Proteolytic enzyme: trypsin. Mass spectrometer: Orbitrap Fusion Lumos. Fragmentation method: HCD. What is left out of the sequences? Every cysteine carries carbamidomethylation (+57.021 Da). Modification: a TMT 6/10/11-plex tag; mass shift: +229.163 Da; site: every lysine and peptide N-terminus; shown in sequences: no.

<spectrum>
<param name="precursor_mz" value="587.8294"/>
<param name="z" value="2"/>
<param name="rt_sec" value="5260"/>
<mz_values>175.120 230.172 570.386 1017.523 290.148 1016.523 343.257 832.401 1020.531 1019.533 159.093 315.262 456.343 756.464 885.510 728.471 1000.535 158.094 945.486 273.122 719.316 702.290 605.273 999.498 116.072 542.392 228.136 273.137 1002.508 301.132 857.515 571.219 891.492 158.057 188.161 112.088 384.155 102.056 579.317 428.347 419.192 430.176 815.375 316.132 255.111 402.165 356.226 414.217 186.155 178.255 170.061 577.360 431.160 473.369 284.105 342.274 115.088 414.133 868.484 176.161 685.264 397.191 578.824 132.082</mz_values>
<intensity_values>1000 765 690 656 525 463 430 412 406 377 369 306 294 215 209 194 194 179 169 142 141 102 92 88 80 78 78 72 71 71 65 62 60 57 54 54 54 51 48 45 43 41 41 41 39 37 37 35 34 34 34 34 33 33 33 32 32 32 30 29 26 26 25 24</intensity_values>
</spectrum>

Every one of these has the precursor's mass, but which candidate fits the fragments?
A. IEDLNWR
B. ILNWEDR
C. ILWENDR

The answer is ILNWEDR, option B. Ion matches (b and y): 4 for A, 12 for B and 8 for C.

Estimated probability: 0.99
Fragment annotation: y1 = 175.120 | tag ion = 230.172 | b3 = 570.386 | y2 = 290.148 | b1 = 343.257 | y6 = 832.401 | imm(W) = 159.093 | a1 = 315.262 | b2 = 456.343 | b4 = 756.464 | b5 = 885.510 | a4 = 728.471 | b6 = 1000.535 | y1-NH3 = 158.094 | y2-NH3 = 273.122 | y5 = 719.316 | y5-NH3 = 702.290 | y4 = 605.273 | a3 = 542.392 | int LN = 228.136 | int NW-CO = 273.137 | int NW = 301.132 | a5 = 857.515 | imm(R-NH3) = 112.088 | imm(E) = 102.056 | p-NH3 2+ = 579.317 | a2 = 428.347 | y3 = 419.192 | int NWE = 430.176 | y6-NH3 = 815.375 | int WE = 316.132 | y3-NH3 = 402.165 | int LNW = 414.217 | int WED = 431.160 | b5-NH3 = 868.484 | p-H2O 2+ = 578.824